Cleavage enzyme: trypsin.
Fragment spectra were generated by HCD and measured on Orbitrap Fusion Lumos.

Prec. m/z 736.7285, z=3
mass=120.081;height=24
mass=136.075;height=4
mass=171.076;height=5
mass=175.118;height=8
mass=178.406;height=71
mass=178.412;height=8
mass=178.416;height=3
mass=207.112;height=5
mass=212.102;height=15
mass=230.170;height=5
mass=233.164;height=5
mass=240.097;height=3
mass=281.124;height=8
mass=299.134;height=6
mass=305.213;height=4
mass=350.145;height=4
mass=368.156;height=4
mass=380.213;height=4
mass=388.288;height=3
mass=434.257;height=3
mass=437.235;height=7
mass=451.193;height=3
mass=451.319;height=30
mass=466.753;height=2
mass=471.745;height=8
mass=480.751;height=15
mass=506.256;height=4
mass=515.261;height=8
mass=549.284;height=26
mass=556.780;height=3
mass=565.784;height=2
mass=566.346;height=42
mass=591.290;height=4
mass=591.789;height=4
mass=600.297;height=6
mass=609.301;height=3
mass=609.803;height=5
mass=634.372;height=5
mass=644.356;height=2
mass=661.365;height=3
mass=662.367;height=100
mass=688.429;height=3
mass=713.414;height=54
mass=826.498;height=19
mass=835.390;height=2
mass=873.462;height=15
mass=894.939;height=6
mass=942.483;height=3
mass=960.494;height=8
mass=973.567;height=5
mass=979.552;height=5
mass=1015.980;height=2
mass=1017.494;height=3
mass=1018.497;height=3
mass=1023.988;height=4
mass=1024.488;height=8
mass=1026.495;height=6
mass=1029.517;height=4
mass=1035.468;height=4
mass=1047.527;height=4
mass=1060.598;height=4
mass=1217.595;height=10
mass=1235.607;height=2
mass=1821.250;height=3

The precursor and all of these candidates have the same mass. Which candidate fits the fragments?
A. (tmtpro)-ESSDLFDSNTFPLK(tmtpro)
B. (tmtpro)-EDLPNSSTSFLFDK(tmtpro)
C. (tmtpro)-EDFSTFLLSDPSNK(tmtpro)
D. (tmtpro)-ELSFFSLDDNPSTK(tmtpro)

The answer is B. For the b and y ions, the match counts are 2 for A, 13 for B, 3 for C and 3 for D.

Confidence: 99%
Peak annotations: 120.081 F immonium; 212.102 PN internal; 281.124 PNS-H2O internal; 299.134 PNS internal; 305.213 whole tag; 434.257 b_1; 451.319 y_1; 549.284 b_2; 566.346 y_2; 634.372 a_3; 644.356 b_3-H2O; 662.367 b_3; 713.414 y_3; 826.498 y_4; 873.462 b_5; 942.483 b_6-H2O; 960.494 b_6; 973.567 y_5; 1029.517 b_7-H2O; 1047.527 b_7; 1060.598 y_6; 1217.595 b_9-H2O; 1235.607 b_9